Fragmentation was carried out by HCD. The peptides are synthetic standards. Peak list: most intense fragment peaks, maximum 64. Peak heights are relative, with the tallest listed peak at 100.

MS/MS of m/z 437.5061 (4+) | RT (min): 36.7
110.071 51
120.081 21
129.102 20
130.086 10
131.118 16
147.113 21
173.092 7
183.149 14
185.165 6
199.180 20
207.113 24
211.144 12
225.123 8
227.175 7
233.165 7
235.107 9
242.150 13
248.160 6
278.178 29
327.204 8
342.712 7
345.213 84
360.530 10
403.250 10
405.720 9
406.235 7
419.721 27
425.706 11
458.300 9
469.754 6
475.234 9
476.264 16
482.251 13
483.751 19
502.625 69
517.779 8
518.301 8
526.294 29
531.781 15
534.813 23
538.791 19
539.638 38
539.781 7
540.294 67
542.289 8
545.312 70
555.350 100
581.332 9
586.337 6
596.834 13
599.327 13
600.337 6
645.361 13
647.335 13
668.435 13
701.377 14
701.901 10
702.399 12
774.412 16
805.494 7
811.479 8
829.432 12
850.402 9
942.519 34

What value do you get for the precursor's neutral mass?
1745.995 Da, the result of (m/z minus 1.00728) times 4.

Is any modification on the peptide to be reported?
Nope.

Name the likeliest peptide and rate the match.
LQSRNIVMHLPLPTK, 99%

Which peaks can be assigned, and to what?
{"y5": 555.350, "y3": 345.213, "y14^3+": 545.312, "y13^3+": 502.625, "b9^2+": 540.294, "immonium H": 110.071, "b8": 942.519, "y5^2+": 278.178, "y1": 147.113, "y1-H2O": 129.102, "b9-NH3^2+": 531.781, "internal LP-CO": 183.149, "b5": 599.327, "b10^2+": 596.834, "y6": 668.435, "b2": 242.150, "b11^2+": 645.361, "b12^2+ isotope": 702.399, "internal LP": 211.144, "b12^2+": 701.901, "y7^2+": 403.250, "y1-NH3": 130.086, "b9^3+": 360.530, "y4": 458.300, "y3-H2O": 327.204, "y9^2+": 518.301, "b7": 811.479, "b2-NH3": 225.123, "y7": 805.494, "y2": 248.160}

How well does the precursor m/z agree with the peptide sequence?
Expected m/z 437.5066; deviation -1.2 ppm.

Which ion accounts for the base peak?
The ion y5 accounts for m/z 555.350: the last 5 residues (PLPTK), charge 1+.

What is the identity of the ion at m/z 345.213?
m/z 345.213 is labelled y3, which refers to the last 3 residues (PTK), charge 1+.